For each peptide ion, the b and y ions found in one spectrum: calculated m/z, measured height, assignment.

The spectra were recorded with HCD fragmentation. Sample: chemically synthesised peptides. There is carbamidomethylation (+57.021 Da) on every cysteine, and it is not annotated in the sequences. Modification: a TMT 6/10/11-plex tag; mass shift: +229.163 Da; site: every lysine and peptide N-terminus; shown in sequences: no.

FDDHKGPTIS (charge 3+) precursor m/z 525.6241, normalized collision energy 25
-----
678.869,8 "b8++"
607.292,15 "b3"
579.819,46 "b6++"
551.308,100 "b5++"
542.303,54 "y8++"
492.266,46 "b2"
484.790,15 "y7++"
474.256,15 "y5"
417.234,15 "y4"
372.679,15 "b4++"
219.134,8 "y2"
-----

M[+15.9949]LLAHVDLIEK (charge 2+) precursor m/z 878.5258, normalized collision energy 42
-----
1379.846,4 "y10"
1266.762,6 "y9"
1153.678,16 "y8"
1082.641,24 "y7"
945.582,36 "y6"
846.513,91 "y5"
811.470,25 "b5"
731.486,67 "y4"
674.411,19 "b4"
618.402,42 "y3"
603.374,19 "b3"
541.824,3 "y7++"
513.286,4 "b7++"
505.318,82 "y2"
490.290,26 "b2"
406.239,4 "b5++"
377.206,45 "b1"
376.276,100 "y1"
-----

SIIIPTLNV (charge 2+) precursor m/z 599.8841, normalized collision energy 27
-----
1081.682,2 "b8"
967.639,22 "b7"
854.555,22 "b6"
656.454,100 "b4"
543.370,11 "b3"
543.314,12 "y5"
430.286,3 "b2"
345.213,4 "y3"
232.129,27 "y2"
-----

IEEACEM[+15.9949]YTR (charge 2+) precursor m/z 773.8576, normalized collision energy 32
-----
1372.596,16 "b9"
1271.549,13 "b8"
1204.461,34 "y9"
1108.485,24 "b7"
1075.418,15 "y8"
961.450,100 "b6"
946.376,18 "y7"
832.407,38 "b5"
672.377,51 "b4"
601.339,55 "b3"
586.265,20 "y4"
472.297,66 "b2"
439.230,18 "y3"
343.254,78 "b1"
276.167,13 "y2"
175.119,85 "y1"
-----

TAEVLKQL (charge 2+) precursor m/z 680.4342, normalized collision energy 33
-----
1029.651,26 "y7"
958.613,14 "y6"
829.571,21 "y5"
743.450,26 "b5"
730.502,28 "y4"
630.366,44 "b4"
617.418,32 "y3"
614.887,100 "b7++"
550.858,80 "b6++"
531.298,53 "b3"
402.255,22 "b2"
331.218,38 "b1"
132.102,2 "y1"
-----

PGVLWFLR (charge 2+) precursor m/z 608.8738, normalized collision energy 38
-----
1042.629,21 "b7"
929.545,41 "b6"
890.525,14 "y7"
833.503,5 "y6"
782.476,61 "b5"
734.435,15 "y5"
621.351,14 "y4"
596.397,81 "b4"
483.313,41 "b3"
435.271,6 "y3"
384.244,12 "b2"
288.203,7 "y2"
175.119,100 "y1"
-----

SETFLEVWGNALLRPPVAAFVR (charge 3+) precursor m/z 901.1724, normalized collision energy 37
-----
1264.199,33 "b21++"
1214.665,25 "b20++"
1193.157,25 "y21++"
1141.131,25 "b19++"
1128.636,17 "y20++"
1078.112,17 "y19++"
1035.556,58 "b7"
1004.578,17 "y18++"
948.036,8 "y17++"
936.488,58 "b6"
923.507,33 "b14++"
883.515,42 "y16++"
856.504,100 "y8"
807.445,25 "b5"
759.451,17 "y7"
712.430,8 "y13++"
694.361,42 "b4"
563.330,17 "y5"
547.292,17 "b3"
446.245,25 "b2"
317.202,17 "b1"
175.119,67 "y1"
-----

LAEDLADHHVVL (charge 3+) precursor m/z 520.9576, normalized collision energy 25
-----
1094.568,3 "b8"
957.509,3 "b7"
842.482,1 "b6"
790.421,5 "y7"
771.445,6 "b5"
719.383,4 "y6"
715.385,29 "b11++"
665.851,100 "b10++"
658.361,28 "b4"
616.317,77 "b9++"
604.357,2 "y5"
547.788,5 "b8++"
543.334,5 "b3"
509.769,2 "y9++"
452.256,6 "y8++"
414.291,2 "b2"
395.714,2 "y7++"
302.682,2 "y5++"
231.170,18 "y2"
132.102,10 "y1"
-----

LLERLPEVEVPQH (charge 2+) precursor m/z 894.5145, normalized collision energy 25
-----
1632.952,10 "b12"
1445.775,2 "y12"
1407.841,53 "b10"
1332.691,2 "y11"
1308.772,19 "b9"
1203.648,2 "y10"
1179.730,3 "b8"
1080.661,4 "b7"
934.463,5 "y8"
854.566,6 "b5"
816.980,37 "b12++"
752.950,9 "b11++"
741.482,3 "b4"
708.367,4 "y6"
704.424,23 "b10++"
654.890,9 "b9++"
609.299,4 "y5"
585.381,3 "b3"
480.257,13 "y4"
456.338,2 "b2"
381.188,100 "y3"
343.254,4 "b1"
284.135,3 "y2"
156.077,43 "y1"
-----

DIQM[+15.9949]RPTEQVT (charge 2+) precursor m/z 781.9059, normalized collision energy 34
-----
1344.678,27 "b9"
1218.615,6 "y10"
1105.531,3 "y9"
977.472,3 "y8"
889.476,3 "b5"
830.437,14 "y7"
733.375,10 "b4"
722.377,31 "b10++"
674.336,15 "y6"
672.843,50 "b9++"
608.813,21 "b8++"
586.340,45 "b3"
544.292,5 "b7++"
493.768,1 "b6++"
458.281,37 "b2"
445.242,9 "b5++"
347.193,4 "y3"
345.197,100 "b1"
219.134,9 "y2"
120.066,9 "y1"
-----

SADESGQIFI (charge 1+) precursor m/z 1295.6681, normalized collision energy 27
-----
1164.573,57 "b9"
1017.505,100 "b8"
979.473,2 "y9"
904.421,75 "b7"
793.409,3 "y7"
776.362,14 "b6"
719.341,18 "b5"
632.309,23 "b4"
503.266,66 "b3"
388.239,11 "b2"
317.202,5 "b1"
-----

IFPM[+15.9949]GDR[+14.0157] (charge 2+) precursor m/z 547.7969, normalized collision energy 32
-----
906.459,18 "b6"
791.432,2 "b5"
752.340,13 "y6"
734.411,4 "b4"
605.271,10 "y5"
587.375,2 "b3"
490.323,48 "b2"
361.183,4 "y3"
343.254,47 "b1"
189.135,100 "y1"
-----